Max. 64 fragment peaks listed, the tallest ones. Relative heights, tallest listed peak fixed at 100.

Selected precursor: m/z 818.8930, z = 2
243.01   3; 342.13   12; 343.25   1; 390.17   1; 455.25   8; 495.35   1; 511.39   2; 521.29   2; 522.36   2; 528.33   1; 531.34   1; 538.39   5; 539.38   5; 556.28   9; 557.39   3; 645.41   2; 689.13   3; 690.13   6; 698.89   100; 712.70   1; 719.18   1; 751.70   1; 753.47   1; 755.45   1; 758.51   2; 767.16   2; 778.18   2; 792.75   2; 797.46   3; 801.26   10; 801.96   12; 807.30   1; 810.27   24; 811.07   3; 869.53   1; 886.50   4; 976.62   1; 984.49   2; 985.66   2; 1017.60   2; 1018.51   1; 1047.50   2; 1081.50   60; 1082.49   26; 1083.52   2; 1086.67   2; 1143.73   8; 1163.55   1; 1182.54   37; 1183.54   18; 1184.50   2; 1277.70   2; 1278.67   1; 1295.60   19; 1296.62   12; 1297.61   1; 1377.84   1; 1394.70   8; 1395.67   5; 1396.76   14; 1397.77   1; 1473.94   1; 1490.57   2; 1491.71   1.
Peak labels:
390.17  y3
1081.50  y9
1182.54  y10
1295.60  y11
1394.70  y12
243.01  b2
342.13  b3
455.25  b4
556.28  b5
645.41  y5-18
1277.70  y11-18
538.39  b5-18
539.38  b5-17
557.39  b5 13C
1082.49  y9 13C
1183.54  y10 13C
1296.62  y11 13C
1395.67  y12 13C
Interpretation: NQVLTPSM[+15.9949]SSWGWK
Confidence: near certain, 99%
Next best: none close
Mods: oxidation on M8
Formula: C73H109N19O22S
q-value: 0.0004
Residues the ladder does not order: N1-Q2, P6-W11, G12-K14

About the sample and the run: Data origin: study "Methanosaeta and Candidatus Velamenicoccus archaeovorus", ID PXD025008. The peptides come from proteins digested with trypsin. The fragmentation method was CID, and the measurements were made on LTQ Orbitrap Velos. Fragment m/z values are accurate only to about 0.5.